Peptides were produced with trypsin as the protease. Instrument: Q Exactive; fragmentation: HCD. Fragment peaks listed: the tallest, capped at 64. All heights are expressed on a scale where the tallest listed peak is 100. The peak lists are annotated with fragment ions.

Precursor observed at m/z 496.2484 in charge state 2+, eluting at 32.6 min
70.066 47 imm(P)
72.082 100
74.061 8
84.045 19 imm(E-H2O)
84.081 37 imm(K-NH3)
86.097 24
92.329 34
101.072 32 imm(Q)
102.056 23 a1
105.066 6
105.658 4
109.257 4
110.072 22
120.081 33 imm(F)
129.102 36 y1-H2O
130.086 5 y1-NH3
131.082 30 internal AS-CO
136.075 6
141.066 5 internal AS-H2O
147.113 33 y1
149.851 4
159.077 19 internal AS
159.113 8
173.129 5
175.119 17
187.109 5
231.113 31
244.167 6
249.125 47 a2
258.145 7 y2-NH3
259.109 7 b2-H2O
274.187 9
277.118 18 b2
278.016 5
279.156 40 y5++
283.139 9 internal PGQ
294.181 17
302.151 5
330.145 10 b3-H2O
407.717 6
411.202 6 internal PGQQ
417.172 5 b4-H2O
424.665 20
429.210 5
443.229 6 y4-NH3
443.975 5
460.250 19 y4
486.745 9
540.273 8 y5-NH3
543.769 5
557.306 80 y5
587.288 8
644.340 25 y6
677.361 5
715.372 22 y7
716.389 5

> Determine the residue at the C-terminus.
It is lysine (K).

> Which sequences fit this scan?
EFASPGQQK, secure

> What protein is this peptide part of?
Voltage-gated monoatomic cation channel TMEM109 (Tmem109, Q3UBX0), residues 38 to 46.

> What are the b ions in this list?
b2.